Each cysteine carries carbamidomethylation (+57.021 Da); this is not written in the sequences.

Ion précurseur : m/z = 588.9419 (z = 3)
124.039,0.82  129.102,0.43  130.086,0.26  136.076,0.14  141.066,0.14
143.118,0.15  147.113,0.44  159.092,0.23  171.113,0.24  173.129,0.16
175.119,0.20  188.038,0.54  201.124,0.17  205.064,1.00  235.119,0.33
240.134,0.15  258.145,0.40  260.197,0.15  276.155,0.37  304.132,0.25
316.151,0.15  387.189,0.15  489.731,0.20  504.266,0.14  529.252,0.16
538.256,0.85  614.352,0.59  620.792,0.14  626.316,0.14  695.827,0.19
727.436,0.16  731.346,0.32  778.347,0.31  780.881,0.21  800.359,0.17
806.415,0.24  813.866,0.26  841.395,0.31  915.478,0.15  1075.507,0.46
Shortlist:
  GM[Oxidation]VASLDPHSSYLDEK [0.99]
Mods: oxidation on M2
Formula: C75H117N19O28S
Calculated monoisotopic mass: 1763.8036 Da
Mass error: +0.1 ppm
Backbone bonds with an ion: 9 of 15
Precursor neutral mass: 1763.804 Da
Residues the ladder does not order: G1-M2, S5-D7, S10-Y12, L13-D14
Identified fragments:
124.039,0.82 [unknown]  129.102,0.43 [y1-18]  130.086,0.26 [y1-17]  136.076,0.14 [imm(Y)]  141.066,0.14 [b2-64]
143.118,0.15 [VA-28 internal]  147.113,0.44 [y1]  159.092,0.23 [unknown]  171.113,0.24 [VA internal]  173.129,0.16 [SL-28 internal]
175.119,0.20 [unknown]  188.038,0.54 [unknown]  201.124,0.17 [SL internal]  205.064,1.00 [b2]  235.119,0.33 [PH internal]
240.134,0.15 [b3-64]  258.145,0.40 [y2-18]  260.197,0.15 [unknown]  276.155,0.37 [y2]  304.132,0.25 [b3]
316.151,0.15 [SLD internal]  387.189,0.15 [ASLD internal]  489.731,0.20 [y8^2+]  504.266,0.14 [y4]  529.252,0.16 [y9-18^2+]
538.256,0.85 [y9^2+]  614.352,0.59 [unknown]  620.792,0.14 [unknown]  626.316,0.14 [b7-64]  695.827,0.19 [y12^2+]
727.436,0.16 [unknown]  731.346,0.32 [y13^2+]  778.347,0.31 [unknown]  780.881,0.21 [y14^2+]  800.359,0.17 [unknown]
806.415,0.24 [unknown]  813.866,0.26 [unknown]  841.395,0.31 [y7]  915.478,0.15 [unknown]  1075.507,0.46 [y9]

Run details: The biological source of the sample is Cupriavidus necator H16. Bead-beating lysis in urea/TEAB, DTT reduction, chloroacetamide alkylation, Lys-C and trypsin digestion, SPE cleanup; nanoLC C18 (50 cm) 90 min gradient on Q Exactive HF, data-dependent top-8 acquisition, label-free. The sample: strain: H16 (DSM 428); genome: GCA_000009285.2; material: whole cells; setting: chemostat steady state; medium: minimal medium, ammonium limitation (fructose carbon source); dilution rate: 0.25 per hour. The protein sample was treated with trypsin for digestion. The spectra come from Q Exactive HF, and fragmentation was by HCD.